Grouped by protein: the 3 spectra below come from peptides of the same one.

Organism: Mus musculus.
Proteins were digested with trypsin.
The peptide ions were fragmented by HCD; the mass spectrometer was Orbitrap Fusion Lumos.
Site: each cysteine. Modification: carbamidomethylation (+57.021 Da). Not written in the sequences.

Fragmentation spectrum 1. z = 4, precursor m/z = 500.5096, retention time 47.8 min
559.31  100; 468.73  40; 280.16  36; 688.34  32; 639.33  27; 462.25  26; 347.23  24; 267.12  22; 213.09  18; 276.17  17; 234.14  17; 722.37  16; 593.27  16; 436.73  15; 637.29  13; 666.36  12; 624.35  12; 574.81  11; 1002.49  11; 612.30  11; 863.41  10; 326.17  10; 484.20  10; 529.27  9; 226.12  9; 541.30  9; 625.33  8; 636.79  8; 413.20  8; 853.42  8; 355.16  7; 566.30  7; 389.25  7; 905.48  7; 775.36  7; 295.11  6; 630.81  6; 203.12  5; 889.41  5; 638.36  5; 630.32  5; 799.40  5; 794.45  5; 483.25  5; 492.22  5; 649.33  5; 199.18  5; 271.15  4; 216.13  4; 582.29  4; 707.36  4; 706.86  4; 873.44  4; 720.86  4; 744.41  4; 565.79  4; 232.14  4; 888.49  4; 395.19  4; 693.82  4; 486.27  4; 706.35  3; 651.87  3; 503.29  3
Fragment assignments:
internal PD	213.09
y2-H2O+	216.13
internal PQ	226.12
y2+	234.14
b2+	276.17
y5++	280.16
internal PDL	326.17
y3+	347.23
internal PQE	355.16
b3+	389.25
internal PDLS	413.20
y4+	462.25
internal KPQE	483.25
internal PQEE	484.20
b4-NH3+	486.27
b4+	503.29
y5-H2O+	541.30
y5+	559.31
b9-NH3++	566.30
b9++	574.81
b10-H2O++	630.32
b10-NH3++	630.81
a5+	638.36
b10++	639.33
b5-NH3+	649.33
b5+	666.36
b11++	720.86
y6+	722.37
b6+	794.45
y14-H2O++	853.42
Candidate sequences:
* FKLNYKPQEEYPDLSK [99%]

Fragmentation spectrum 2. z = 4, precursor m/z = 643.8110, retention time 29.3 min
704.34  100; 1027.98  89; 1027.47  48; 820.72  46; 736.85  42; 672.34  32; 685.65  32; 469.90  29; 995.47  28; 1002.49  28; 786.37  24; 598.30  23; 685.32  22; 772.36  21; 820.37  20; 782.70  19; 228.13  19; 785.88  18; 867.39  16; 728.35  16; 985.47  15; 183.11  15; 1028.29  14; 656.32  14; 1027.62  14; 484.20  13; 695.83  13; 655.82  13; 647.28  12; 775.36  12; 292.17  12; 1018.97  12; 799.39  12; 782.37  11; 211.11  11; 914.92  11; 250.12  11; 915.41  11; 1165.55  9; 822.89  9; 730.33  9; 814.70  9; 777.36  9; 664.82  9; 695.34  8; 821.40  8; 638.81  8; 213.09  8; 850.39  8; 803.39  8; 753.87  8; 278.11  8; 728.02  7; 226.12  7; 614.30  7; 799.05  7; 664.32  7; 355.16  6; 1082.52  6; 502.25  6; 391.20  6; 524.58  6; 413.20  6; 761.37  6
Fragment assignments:
b2-NH3+	211.11
internal PD	213.09
internal PQ	226.12
b2+	228.13
internal NY-CO	250.12
internal NY	278.11
internal YK	292.17
internal PQE	355.16
b3+	391.20
internal PDLS	413.20
y12+++	469.90
internal PQEE	484.20
y10++	598.30
y11++	655.82
y11++ iso1	656.32
y12-CH4SO++	672.34
y17+++	685.32
y12-H2O++	695.34
y12-NH3++	695.83
y12++	704.34
y18+++	728.02
y18+++ iso1	728.35
y6+	730.33
b12-H2O++	736.85
y13-CH4SO++	753.87
y13-NH3++	777.36
y19+++	782.37
y19+++ iso1	782.70
y13++	785.88
y13++ iso1	786.37
y7-CH4SO+	803.39
y20+++	820.37
y14++	850.39
y7+	867.39
y15++	914.92
b8-NH3+	985.47
y8+	995.47
b8+	1002.49
y17-NH3++	1018.97
y17++	1027.47
y17++ iso1	1027.98
y9+	1082.52
b9+	1165.55
Candidate sequences:
* LNYKPQEEYPDLSKHNNHM(ox)AK [99%]

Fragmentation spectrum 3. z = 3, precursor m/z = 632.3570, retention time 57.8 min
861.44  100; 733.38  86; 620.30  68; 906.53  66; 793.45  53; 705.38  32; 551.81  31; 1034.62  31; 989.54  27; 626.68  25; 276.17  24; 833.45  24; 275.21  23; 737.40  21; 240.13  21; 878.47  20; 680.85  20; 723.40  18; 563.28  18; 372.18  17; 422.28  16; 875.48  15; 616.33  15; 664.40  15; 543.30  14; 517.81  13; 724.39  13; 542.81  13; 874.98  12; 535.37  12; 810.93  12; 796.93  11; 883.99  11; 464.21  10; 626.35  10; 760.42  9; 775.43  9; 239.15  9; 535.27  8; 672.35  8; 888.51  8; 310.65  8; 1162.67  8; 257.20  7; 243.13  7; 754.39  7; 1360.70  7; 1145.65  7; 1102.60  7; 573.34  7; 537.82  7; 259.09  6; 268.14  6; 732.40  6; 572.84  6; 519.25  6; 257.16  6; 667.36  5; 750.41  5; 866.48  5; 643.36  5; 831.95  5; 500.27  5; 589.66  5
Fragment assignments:
internal IE	243.13
internal QK	257.16
y2-H2O+	257.20
internal EE	259.09
y2+	275.21
internal FK	276.17
b5++	310.65
internal IEE	372.18
y3+	422.28
b3+	464.21
internal KIEE	500.27
y8++	517.81
y4+	535.37
b9-H2O++	542.81
b9-NH3++	543.30
b9++	551.81
b4+	563.28
y9-H2O++	572.84
y9-NH3++	573.34
b10++	616.33
b5+	620.30
p-H2O+++	626.35
p-NH3+++	626.68
y5+	664.40
b11-NH3++	672.35
b11++	680.85
a6+	705.38
b6+	733.38
b12++	737.40
y6-H2O+	775.43
y6+	793.45
b13++	810.93
a7+	833.45
b7+	861.44
b14-NH3++	866.48
b14++	874.98
y7-H2O+	888.51
y7+	906.53
b8+	989.54
y8+	1034.62
b9+	1102.60
y9-NH3+	1145.65
y9+	1162.67
b11+	1360.70
Candidate sequences:
* RFCVGLQKIEEIFKK [99%]

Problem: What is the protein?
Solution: Creatine kinase M-type (Ckm, P07310).

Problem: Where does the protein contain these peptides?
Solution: FKLNYKPQEEYPDLSK (10-25), LNYKPQEEYPDLSKHNNHMAK (12-32), RFCVGLQKIEEIFKK (252-266).

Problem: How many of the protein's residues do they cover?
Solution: 10%, that is 38 of 381 residues.